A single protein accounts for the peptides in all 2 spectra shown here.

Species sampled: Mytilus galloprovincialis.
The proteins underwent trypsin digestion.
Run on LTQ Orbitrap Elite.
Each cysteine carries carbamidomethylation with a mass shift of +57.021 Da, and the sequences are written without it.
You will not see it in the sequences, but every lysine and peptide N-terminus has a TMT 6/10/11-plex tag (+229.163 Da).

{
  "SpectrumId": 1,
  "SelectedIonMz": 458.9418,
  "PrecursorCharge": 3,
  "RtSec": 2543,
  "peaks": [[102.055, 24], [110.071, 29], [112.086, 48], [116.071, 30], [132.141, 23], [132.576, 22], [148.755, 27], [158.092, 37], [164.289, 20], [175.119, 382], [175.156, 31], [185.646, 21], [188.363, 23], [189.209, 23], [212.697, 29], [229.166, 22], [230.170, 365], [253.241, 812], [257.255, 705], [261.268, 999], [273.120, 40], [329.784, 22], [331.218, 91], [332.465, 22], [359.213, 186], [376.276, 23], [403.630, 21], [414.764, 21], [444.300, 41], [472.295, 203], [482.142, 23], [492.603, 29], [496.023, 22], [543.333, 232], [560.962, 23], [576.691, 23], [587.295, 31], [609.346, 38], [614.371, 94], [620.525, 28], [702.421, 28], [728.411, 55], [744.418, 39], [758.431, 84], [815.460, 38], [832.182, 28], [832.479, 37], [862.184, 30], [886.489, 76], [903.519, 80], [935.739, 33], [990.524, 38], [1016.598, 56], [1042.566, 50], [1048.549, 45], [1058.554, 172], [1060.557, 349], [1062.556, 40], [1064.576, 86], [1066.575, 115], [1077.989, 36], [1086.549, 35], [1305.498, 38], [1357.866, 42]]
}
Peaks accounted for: 175.12 y1, 230.17 tag ion, 543.33 b3, 472.30 b2, 359.21 b1, 614.37 b4, 331.22 a1, 903.52 y6, 886.49 y6-NH3, 1016.60 y7, 728.41 b5, 112.09 imm(R-NH3), 444.30 a2, 273.12 y2-NH3, 744.42 y4-NH3, 815.46 y5-NH3, 158.09 y1-NH3, 832.48 y5, 102.06 imm(E)
Call: EIAANKDR
P(correct): 0.99

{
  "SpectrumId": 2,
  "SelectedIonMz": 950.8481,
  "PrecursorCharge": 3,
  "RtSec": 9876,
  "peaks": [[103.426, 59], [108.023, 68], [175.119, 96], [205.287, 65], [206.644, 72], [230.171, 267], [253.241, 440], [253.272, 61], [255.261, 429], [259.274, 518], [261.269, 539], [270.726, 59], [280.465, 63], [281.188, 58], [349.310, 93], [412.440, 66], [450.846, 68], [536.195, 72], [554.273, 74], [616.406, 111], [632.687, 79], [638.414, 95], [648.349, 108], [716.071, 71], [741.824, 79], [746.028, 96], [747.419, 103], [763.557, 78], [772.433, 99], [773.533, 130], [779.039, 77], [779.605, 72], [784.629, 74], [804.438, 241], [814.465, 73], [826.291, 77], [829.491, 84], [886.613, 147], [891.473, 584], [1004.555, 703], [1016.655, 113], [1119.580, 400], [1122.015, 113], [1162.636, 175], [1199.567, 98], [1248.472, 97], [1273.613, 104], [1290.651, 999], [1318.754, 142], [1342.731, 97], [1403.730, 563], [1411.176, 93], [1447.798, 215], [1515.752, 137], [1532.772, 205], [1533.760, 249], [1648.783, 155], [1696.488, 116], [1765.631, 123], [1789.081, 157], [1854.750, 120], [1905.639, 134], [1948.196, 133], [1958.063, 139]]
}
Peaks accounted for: 1290.65 y12, 1004.56 y9, 891.47 y8, 1403.73 y13, 1119.58 y10, 230.17 tag ion, 804.44 y7, 1447.80 b9, 1532.77 y14, 886.61 b4, 1318.75 b8, 1515.75 y14-NH3, 773.53 b3, 648.35 y5, 1273.61 y12-NH3, 747.42 y6, 772.43 b10-NH3++, 175.12 y1
Call: SKVIESTDELGNDLSGVMTLQR
P(correct): 0.99

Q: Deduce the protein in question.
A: Spectrin beta chain (MGAL_10B079156, A0A8B6DFL6).